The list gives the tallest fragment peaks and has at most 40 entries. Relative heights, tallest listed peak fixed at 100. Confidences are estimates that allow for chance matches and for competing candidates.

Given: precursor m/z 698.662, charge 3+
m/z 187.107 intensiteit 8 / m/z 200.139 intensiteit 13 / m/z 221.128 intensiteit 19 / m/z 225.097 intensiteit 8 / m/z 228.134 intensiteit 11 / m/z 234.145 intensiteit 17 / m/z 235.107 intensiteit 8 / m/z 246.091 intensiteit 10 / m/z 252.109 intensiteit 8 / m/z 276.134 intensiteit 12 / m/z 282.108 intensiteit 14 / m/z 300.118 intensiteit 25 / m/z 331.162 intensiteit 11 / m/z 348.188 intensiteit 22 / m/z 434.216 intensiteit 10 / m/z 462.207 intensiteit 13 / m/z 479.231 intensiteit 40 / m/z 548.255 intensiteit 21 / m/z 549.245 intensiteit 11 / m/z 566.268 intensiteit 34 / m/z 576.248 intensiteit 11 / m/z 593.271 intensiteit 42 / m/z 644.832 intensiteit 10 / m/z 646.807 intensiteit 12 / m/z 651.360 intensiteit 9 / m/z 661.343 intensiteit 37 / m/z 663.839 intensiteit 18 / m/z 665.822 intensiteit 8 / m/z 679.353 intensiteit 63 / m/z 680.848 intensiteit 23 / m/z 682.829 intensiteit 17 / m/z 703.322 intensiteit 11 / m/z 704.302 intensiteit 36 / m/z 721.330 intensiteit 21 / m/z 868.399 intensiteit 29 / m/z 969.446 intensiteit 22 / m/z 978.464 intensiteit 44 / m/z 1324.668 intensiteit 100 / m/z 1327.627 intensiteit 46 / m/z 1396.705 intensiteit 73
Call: NLNHSLPSDFTFQNMNSK [0.99]
Intensity explained: 63%; Bond coverage: 11 of 17; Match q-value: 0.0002; Protein match: Serine/threonine-protein kinase 38 (STK38, Q15208); Protein positions: 248-265; Order not fixed by the main ion series: N1-L2, N3-H4, P7-D9, N14-M15, S17-K18
Peak labels:
m/z 187.107 intensiteit 8 <n/a> / m/z 200.139 intensiteit 13 <a2> / m/z 221.128 intensiteit 19 <n/a> / m/z 225.097 intensiteit 8 <HS internal> / m/z 228.134 intensiteit 11 <b2> / m/z 234.145 intensiteit 17 <y2> / m/z 235.107 intensiteit 8 <n/a> / m/z 246.091 intensiteit 10 <NM internal> / m/z 252.109 intensiteit 8 <NH internal> / m/z 276.134 intensiteit 12 <FQ internal> / m/z 282.108 intensiteit 14 <PSD-H2O internal> / m/z 300.118 intensiteit 25 <PSD internal> / m/z 331.162 intensiteit 11 <y3-NH3> / m/z 348.188 intensiteit 22 <y3> / m/z 434.216 intensiteit 10 <n/a> / m/z 462.207 intensiteit 13 <b4-NH3> / m/z 479.231 intensiteit 40 <b4> / m/z 548.255 intensiteit 21 <b5-H2O> / m/z 549.245 intensiteit 11 <b5-NH3> / m/z 566.268 intensiteit 34 <b5> / m/z 576.248 intensiteit 11 <y5-NH3> / m/z 593.271 intensiteit 42 <y5> / m/z 644.832 intensiteit 10 <n/a> / m/z 646.807 intensiteit 12 <n/a> / m/z 651.360 intensiteit 9 <a6> / m/z 661.343 intensiteit 37 <b6-H2O> / m/z 663.839 intensiteit 18 <n/a> / m/z 665.822 intensiteit 8 <n/a> / m/z 679.353 intensiteit 63 <b6> / m/z 680.848 intensiteit 23 <n/a> / m/z 682.829 intensiteit 17 <n/a> / m/z 703.322 intensiteit 11 <y6-H2O> / m/z 704.302 intensiteit 36 <y6-NH3> / m/z 721.330 intensiteit 21 <y6> / m/z 868.399 intensiteit 29 <y7> / m/z 969.446 intensiteit 22 <y8> / m/z 978.464 intensiteit 44 <b9> / m/z 1324.668 intensiteit 100 <n/a> / m/z 1327.627 intensiteit 46 <n/a> / m/z 1396.705 intensiteit 73 <n/a>

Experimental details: The sample was prepared from Homo sapiens. Recorded for this sample: strain: SupT1; material: Flag immunoprecipitate from cell lysate. Cleavage enzyme: trypsin. Acquired on Q Exactive. The peak lists were processed by MaxQuant, which moves fragments of known charge to their 1+ m/z.